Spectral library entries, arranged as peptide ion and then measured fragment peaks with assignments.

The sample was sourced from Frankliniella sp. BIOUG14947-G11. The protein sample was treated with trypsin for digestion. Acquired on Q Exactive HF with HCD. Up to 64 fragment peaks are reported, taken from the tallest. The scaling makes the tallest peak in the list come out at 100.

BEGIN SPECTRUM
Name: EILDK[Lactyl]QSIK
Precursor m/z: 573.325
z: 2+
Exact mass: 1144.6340
m/z (Th),Intensity,Ion
903.514,100,y7
790.429,85,y6
215.139,84,a2
675.402,44,y5
147.113,35,y1
347.229,33,y3
746.376,31,
243.134,30,b2
156.102,29,
197.128,24,
301.007,21,
229.118,17,internal LD
475.287,17,y4
200.139,16,
452.260,16,y7^2
688.866,16,
338.206,14,y5^2
129.102,14,y1-H2O
173.128,13,internal SI-CO
225.123,12,b2-H2O
183.113,11,internal SI-H2O
130.086,11,y1-NH3
110.071,11,
632.324,10,
343.161,10,
201.123,10,internal SI
129.066,10,
316.150,9,internal DK[Lactyl]
458.259,8,y4-NH3
329.181,8,internal K[Lactyl]Q
175.119,8,
140.144,8,
903.423,8,
429.234,8,internal LDK[Lactyl]
272.172,7,
444.211,7,internal DK[Lactyl]Q
395.718,7,y6^2
807.912,7,
185.128,7,
746.739,6,
1100.659,6,
407.230,6,
453.233,6,b4-H2O
512.603,6,
172.097,6,
170.670,6,
979.790,5,
169.257,5,
427.290,5,
440.246,5,
153.563,5,
384.995,5,
157.134,5,
228.517,5,
428.436,5,
414.380,5,
567.016,5,
413.801,5,
973.565,5,
117.890,5,
END SPECTRUM
Confidence in the match: 90%

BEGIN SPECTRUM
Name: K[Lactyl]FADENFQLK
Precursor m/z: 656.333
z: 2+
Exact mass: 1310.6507
m/z (Th),Intensity,Ion
156.102,100,
320.196,96,a2
964.471,95,y8
173.128,36,a1
1111.542,30,y9
348.191,24,b2
893.433,24,y7
120.081,15,Imm-F
419.228,14,b3
147.113,13,y1
778.408,12,y6
129.102,12,y1-H2O
649.365,11,y5
300.994,9,
667.374,8,
260.197,8,y2
136.076,7,
554.293,6,
175.118,6,
301.014,6,
110.072,5,
172.097,5,
535.321,5,y4
388.256,4,y3
331.166,4,b2-NH3
130.086,4,y1-NH3
1015.434,4,
156.094,4,
476.255,4,
947.439,4,y8-NH3
155.081,4,
507.222,4,
777.343,4,b6
133.043,3,
1043.775,3,
403.882,3,
577.221,3,
112.679,3,
215.138,3,
479.950,3,
276.135,3,internal FQ
332.872,3,
111.530,3,
154.834,3,
144.090,3,
END SPECTRUM
Confidence in the match: 90%

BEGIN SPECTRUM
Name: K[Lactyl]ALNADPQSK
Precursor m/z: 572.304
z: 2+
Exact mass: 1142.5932
m/z (Th),Intensity,Ion
459.256,100,y4
156.102,88,
872.446,77,y8
244.165,63,a2
272.160,51,b2
173.129,50,a1
759.363,43,y7
301.013,42,
385.245,41,b3
300.992,35,
943.484,26,y9
401.836,17,
214.086,14,
645.319,14,y6
525.207,13,
120.081,13,
726.443,13,
999.361,13,
234.145,12,y2
685.354,12,b6
159.290,12,
840.973,11,
390.815,11,
749.222,11,
273.544,10,
END SPECTRUM
Confidence in the match: 90%